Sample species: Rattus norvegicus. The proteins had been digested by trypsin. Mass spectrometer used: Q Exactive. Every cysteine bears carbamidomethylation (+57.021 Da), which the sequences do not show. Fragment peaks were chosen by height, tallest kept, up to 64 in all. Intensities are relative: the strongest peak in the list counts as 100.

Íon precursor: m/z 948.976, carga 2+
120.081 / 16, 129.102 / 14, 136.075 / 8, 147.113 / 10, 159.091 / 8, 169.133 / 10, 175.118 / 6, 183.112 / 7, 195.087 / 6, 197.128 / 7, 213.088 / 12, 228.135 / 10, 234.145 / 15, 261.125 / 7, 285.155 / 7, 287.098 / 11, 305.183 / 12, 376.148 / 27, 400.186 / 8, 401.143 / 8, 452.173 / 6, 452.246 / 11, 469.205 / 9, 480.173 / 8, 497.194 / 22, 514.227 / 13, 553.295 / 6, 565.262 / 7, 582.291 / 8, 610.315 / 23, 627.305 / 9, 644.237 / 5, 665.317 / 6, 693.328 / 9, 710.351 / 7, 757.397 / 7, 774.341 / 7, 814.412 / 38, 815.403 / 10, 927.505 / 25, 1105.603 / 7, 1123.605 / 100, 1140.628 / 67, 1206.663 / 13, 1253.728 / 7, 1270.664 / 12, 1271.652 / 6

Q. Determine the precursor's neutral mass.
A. Computed: 1895.937 Da. Method: (m/z − 1.00728) × 2.

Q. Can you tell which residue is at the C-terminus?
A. Residue: lysine (K).

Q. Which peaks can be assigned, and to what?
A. 147.113 y1 +K | 234.145 y2 +S | 305.183 y3 +A | 452.246 y4 +F | 553.295 y5 +T | 610.315 y6 +G | 757.397 y7 +F | 814.412 y8 +G | 927.505 y9 +L | 1123.605 y11 +PV | 1270.664 y12 +M[Oxidation] | 228.135 b2 +LN | 400.186 b4 +DG | 514.227 b5 +N | 627.305 b6 +L | 774.341 b7 +M[Oxidation] | 129.102 y1-H2O | 1105.603 y11-H2O | 1206.663 y12-CH4SO | 497.194 b5-NH3 | 710.351 b7-CH4SO | 169.133 PV-CO internal | 197.128 PV internal | 285.155 GNL internal | 287.098 NDG internal | 401.143 NDGN internal | 120.081 imm. F

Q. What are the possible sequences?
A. LNDGNLM[Oxidation]PVLGFGTFASK - secure

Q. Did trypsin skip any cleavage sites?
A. The peptide contains none.

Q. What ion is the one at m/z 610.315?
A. That's y6 at m/z 610.315, in other words the last 6 residues (GTFASK), charge 1+.

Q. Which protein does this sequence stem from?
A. Aldo-keto reductase family 1 member C15 (Akr1c15, D3ZF77), residues 11 to 28 (shared; other genes: 2).

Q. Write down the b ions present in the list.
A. b2, b4, b5, b6 and b7.